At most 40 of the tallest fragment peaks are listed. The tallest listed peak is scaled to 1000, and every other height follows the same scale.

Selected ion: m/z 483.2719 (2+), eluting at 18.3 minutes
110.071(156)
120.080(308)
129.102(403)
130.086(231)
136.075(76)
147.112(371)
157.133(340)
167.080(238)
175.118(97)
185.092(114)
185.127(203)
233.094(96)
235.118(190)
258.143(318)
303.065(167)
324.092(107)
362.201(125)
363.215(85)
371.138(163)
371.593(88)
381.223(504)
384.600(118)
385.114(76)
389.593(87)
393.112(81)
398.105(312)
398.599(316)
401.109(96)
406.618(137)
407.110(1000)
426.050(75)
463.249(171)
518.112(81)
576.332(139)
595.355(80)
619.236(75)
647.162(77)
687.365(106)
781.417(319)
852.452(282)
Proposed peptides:
1. IAGETLPHK (prob. 0.99)
Formula: C43H72N12O13
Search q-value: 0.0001
What each peak is:
* 110.071 = H immonium
* 129.102 = y1-H2O
* 130.086 = y1-NH3
* 147.112 = y1
* 157.133 = a2
* 185.127 = b2
* 363.215 = y3-H2O
* 381.223 = y3
* 595.355 = y5
* 781.417 = y7
* 852.452 = y8

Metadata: Cleavage enzyme: trypsin. Spectra were recorded on Orbitrap Exploris 480 using HCD fragmentation.